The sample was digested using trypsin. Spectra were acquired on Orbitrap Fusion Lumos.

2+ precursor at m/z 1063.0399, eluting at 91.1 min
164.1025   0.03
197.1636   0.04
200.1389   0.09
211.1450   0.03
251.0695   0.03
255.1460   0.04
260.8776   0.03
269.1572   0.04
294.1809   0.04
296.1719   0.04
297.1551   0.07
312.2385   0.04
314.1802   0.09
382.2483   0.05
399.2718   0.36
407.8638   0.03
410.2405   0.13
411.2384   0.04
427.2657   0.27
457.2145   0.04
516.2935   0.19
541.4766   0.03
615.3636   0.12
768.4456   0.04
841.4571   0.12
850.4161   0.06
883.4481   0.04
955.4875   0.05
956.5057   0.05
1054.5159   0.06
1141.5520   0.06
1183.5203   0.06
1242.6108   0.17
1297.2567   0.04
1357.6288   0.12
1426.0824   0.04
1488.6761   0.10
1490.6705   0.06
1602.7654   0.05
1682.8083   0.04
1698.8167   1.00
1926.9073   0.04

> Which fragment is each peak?
ion	m/z
y4	516.29
y5 +V	615.36
y7 +PE	841.46
y8 +N	955.49
y10 +GE	1141.55
y11 +T	1242.61
y12 +D	1357.63
y13 +M	1488.68
y15 +PI	1698.82
b2 +KA	200.14
b3 +N	314.18
b4 +I	427.27
b7 +PIM	768.45
y2-NH3	255.15
b3-H2O	296.17
b3-NH3	297.16
b4-NH3	410.24
a4	399.27
precursor-NH3²⁺	1054.52
int IP	211.15
int PIMD	457.21

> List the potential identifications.
KANIPIMDTGENPEVPFPR
Conf.: 99%

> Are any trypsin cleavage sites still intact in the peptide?
Missed cleavages: 1; C-terminal to K1.

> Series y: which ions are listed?
y4, y5, y7, y8, y10, y11, y12, y13 and y15.

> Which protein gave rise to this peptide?
V-type proton ATPase 116 kDa subunit a 1 (ATP6V0A1, Q93050), residues 74 to 92.